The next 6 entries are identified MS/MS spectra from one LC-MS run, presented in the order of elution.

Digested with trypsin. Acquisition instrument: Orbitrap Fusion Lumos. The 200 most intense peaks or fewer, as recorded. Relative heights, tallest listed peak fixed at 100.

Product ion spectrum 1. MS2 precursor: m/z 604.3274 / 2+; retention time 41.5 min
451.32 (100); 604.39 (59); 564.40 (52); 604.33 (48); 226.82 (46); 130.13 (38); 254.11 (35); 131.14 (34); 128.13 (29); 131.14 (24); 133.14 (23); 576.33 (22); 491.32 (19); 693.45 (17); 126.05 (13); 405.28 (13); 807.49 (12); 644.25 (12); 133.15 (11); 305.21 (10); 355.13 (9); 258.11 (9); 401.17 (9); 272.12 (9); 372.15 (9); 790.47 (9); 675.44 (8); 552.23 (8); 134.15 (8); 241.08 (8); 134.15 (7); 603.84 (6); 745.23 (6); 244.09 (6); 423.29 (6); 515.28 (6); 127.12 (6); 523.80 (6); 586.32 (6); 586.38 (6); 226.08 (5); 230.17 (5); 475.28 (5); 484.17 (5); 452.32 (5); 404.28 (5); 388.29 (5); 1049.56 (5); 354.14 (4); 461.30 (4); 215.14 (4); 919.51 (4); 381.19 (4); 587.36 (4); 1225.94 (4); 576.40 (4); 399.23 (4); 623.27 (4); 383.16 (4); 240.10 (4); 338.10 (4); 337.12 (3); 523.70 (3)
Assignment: [+42.0106]-TQENEIK[+304.2071] (99%)
Fragment ions: 451.32 (y1) | 564.40 (y2) | 693.45 (y3) | 807.49 (y4) | 272.12 (b2) | 401.17 (b3) | 644.25 (b5) | 675.44 (y3-H2O) | 790.47 (y4-NH3) | 919.51 (y5-NH3) | 523.80 (y6-H2O²⁺) | 254.11 (b2-H2O) | 383.16 (b3-H2O) | 604.33 (parent²⁺) | 226.08 (int. EN-H2O) | 240.10 (int. QE-H2O) | 244.09 (int. EN) | 258.11 (int. QE) | 354.14 (int. QEN-H2O) | 372.15 (int. QEN) | 305.21 (intact tag) | 127.12 (reporter ion) | 128.13 (reporter ion) | 130.13 (reporter ion) | 131.14 (reporter ion) | 131.14 (reporter ion) | 133.14 (reporter ion) | 133.15 (reporter ion) | 134.15 (reporter ion) | 134.15 (reporter ion) | 452.32 (y1+i)

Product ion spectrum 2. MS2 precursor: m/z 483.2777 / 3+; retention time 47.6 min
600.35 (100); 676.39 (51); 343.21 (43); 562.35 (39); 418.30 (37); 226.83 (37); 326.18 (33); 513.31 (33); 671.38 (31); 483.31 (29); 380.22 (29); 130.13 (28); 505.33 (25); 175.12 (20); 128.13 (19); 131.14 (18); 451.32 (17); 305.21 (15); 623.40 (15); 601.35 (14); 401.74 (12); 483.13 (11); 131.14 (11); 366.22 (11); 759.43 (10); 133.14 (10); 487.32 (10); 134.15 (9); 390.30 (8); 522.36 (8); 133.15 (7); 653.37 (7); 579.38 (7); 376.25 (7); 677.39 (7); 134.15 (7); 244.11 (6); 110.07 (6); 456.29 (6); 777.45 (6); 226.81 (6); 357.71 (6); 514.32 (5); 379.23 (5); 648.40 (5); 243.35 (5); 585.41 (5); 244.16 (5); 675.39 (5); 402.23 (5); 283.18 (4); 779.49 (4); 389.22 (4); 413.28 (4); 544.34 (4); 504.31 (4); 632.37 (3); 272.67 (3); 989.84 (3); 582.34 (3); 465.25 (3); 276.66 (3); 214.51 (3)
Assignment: [+304.2071]-LSGNTASGLPAR (99%)
Fragment ions: 175.12 (y1) | 343.21 (y3) | 456.29 (y4) | 513.31 (y5) | 600.35 (y6) | 671.38 (y7) | 418.30 (b1) | 505.33 (b2) | 562.35 (b3) | 676.39 (b4) | 777.45 (b5) | 326.18 (y3-NH3) | 582.34 (y6-H2O) | 653.37 (y7-H2O) | 487.32 (b2-H2O) | 544.34 (b3-H2O) | 759.43 (b5-H2O) | 390.30 (a1) | 648.40 (a4) | 305.21 (intact tag) | 128.13 (reporter ion) | 130.13 (reporter ion) | 131.14 (reporter ion) | 131.14 (reporter ion) | 133.14 (reporter ion) | 133.15 (reporter ion) | 134.15 (reporter ion) | 134.15 (reporter ion) | 514.32 (y5+i) | 601.35 (y6+i)

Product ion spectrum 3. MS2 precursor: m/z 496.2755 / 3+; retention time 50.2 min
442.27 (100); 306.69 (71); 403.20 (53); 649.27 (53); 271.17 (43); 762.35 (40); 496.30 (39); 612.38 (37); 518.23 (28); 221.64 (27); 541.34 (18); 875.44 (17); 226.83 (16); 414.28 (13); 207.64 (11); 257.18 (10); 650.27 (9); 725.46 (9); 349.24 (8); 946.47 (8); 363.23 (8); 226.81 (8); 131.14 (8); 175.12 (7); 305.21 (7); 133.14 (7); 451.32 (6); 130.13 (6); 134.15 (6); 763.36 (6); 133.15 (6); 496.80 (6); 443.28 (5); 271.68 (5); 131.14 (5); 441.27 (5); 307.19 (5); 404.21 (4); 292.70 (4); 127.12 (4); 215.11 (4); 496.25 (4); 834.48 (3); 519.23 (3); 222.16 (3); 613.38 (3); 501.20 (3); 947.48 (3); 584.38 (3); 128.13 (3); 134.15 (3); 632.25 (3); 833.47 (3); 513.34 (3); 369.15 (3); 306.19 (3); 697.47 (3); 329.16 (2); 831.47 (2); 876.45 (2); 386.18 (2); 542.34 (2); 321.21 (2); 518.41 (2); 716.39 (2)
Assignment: [+304.2071]-HVAIIMDGNGR (99%)
Fragment ions: 175.12 (y1) | 403.20 (y4) | 518.23 (y5) | 649.27 (y6) | 762.35 (y7) | 875.44 (y8) | 946.47 (y9) | 442.27 (b1) | 221.64 (b1²⁺) | 541.34 (b2) | 271.17 (b2²⁺) | 612.38 (b3) | 306.69 (b3²⁺) | 725.46 (b4) | 363.23 (b4²⁺) | 215.11 (y2-NH3) | 329.16 (y3-NH3) | 386.18 (y4-NH3) | 501.20 (y5-NH3) | 632.25 (y6-NH3) | 414.28 (a1) | 513.34 (a2) | 584.38 (a3) | 697.47 (a4) | 305.21 (intact tag) | 127.12 (reporter ion) | 128.13 (reporter ion) | 130.13 (reporter ion) | 131.14 (reporter ion) | 131.14 (reporter ion) | 133.14 (reporter ion) | 133.15 (reporter ion) | 134.15 (reporter ion) | 134.15 (reporter ion) | 271.68 (b2²⁺+i) | 307.19 (b3²⁺+i) | 404.21 (y4+i) | 443.28 (b1+i) | 519.23 (y5+i) | 542.34 (b2+i) | 613.38 (b3+i) | 650.27 (y6+i) | 763.36 (y7+i) | 876.45 (y8+i) | 947.48 (y9+i)

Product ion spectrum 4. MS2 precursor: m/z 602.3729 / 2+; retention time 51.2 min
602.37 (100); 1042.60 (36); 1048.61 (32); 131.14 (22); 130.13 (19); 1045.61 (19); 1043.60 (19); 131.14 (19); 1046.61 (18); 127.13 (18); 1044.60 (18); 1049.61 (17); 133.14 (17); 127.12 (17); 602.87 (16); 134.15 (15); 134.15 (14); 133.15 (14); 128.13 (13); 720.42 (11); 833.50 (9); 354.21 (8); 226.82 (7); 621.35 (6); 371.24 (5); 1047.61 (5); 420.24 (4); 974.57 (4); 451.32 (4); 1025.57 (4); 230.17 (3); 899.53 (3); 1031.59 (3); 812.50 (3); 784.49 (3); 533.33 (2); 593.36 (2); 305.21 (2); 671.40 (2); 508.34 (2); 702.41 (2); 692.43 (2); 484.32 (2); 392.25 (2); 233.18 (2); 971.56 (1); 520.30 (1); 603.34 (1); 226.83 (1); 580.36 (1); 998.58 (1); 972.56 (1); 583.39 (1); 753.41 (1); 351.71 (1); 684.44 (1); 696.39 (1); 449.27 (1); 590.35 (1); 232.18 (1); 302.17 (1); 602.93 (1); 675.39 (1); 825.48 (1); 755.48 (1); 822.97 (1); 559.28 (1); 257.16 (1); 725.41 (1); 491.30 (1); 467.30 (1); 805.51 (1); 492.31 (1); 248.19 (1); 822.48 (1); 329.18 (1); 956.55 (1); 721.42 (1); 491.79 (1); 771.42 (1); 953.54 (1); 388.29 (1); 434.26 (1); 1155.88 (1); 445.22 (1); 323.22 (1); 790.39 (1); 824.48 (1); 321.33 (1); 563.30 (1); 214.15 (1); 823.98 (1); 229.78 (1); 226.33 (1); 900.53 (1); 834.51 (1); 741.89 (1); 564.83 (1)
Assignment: [+304.2071]-SGATVIPVR (99%)
Fragment ions: 371.24 (y3) | 484.32 (y4) | 583.39 (y5) | 684.44 (y6) | 755.48 (y7) | 812.50 (y8) | 392.25 (b1) | 449.27 (b2) | 520.30 (b3) | 621.35 (b4) | 720.42 (b5) | 833.50 (b6) | 257.16 (y2-NH3) | 354.21 (y3-NH3) | 467.30 (y4-NH3) | 702.41 (b5-H2O) | 492.31 (a3) | 692.43 (a5) | 805.51 (a6) | 593.36 (parent-H2O²⁺) | 602.37 (parent²⁺) | 329.18 (int. GATV) | 305.21 (intact tag) | 127.12 (reporter ion) | 127.13 (reporter ion) | 128.13 (reporter ion) | 130.13 (reporter ion) | 131.14 (reporter ion) | 131.14 (reporter ion) | 133.14 (reporter ion) | 133.15 (reporter ion) | 134.15 (reporter ion) | 134.15 (reporter ion) | 602.87 (parent²⁺+i) | 721.42 (b5+i) | 834.51 (b6+i)

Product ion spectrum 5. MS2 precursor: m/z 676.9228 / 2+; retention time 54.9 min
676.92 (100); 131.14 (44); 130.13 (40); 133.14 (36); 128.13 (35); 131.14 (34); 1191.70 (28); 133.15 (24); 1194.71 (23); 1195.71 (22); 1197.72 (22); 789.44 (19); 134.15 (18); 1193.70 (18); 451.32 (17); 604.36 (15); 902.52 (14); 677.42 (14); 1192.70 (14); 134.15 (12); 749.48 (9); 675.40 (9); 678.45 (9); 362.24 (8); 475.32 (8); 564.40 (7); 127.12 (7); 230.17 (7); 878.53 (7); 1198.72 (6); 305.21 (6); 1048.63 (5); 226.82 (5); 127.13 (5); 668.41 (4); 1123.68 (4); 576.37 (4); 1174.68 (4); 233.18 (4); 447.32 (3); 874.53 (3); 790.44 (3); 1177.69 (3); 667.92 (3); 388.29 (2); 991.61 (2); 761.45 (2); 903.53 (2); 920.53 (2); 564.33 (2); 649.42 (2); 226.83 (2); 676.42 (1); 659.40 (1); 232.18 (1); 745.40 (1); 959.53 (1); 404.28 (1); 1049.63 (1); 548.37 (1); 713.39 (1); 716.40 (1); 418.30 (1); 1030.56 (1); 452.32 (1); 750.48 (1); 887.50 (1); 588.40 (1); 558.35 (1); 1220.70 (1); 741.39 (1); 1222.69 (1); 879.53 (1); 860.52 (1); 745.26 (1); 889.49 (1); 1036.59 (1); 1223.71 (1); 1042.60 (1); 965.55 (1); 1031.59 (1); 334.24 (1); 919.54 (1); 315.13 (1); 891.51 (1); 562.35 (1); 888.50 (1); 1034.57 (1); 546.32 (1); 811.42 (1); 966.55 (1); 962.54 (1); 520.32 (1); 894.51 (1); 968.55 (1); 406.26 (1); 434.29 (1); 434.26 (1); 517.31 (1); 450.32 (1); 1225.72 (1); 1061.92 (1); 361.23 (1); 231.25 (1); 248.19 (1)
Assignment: [+304.2071]-GIEANIK[+304.2071] (90%)
Fragment ions: 451.32 (y1) | 564.40 (y2) | 749.48 (y4) | 878.53 (y5) | 991.61 (y6) | 362.24 (b1) | 475.32 (b2) | 604.36 (b3) | 789.44 (b5) | 902.52 (b6) | 434.29 (y1-NH3) | 860.52 (y5-H2O) | 334.24 (a1) | 447.32 (a2) | 576.37 (a3) | 761.45 (a5) | 874.53 (a6) | 667.92 (parent-H2O²⁺) | 668.41 (parent-NH3²⁺) | 676.92 (parent²⁺) | 315.13 (int. EAN) | 305.21 (intact tag) | 127.12 (reporter ion) | 127.13 (reporter ion) | 128.13 (reporter ion) | 130.13 (reporter ion) | 131.14 (reporter ion) | 131.14 (reporter ion) | 133.14 (reporter ion) | 133.15 (reporter ion) | 134.15 (reporter ion) | 134.15 (reporter ion) | 452.32 (y1+i) | 677.42 (parent²⁺+i) | 750.48 (y4+i) | 879.53 (y5+i) | 903.53 (b6+i)

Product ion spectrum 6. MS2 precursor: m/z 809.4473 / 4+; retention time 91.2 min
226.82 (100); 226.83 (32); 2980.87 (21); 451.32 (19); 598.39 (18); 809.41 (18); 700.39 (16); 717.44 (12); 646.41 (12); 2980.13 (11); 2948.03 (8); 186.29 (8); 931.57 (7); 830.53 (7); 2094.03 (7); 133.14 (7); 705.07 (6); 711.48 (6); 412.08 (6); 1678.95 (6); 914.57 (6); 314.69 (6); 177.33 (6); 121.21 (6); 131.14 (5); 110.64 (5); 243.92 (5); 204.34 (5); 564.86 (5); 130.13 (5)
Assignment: [+304.2071]-DLLAITPGENAVNIADVEPASELFK[+304.2071] (90%)
Fragment ions: 451.32 (y1) | 598.39 (y2) | 711.48 (y3) | 646.41 (b3) | 717.44 (b4) | 830.53 (b5) | 931.57 (b6) | 130.13 (reporter ion) | 131.14 (reporter ion) | 133.14 (reporter ion)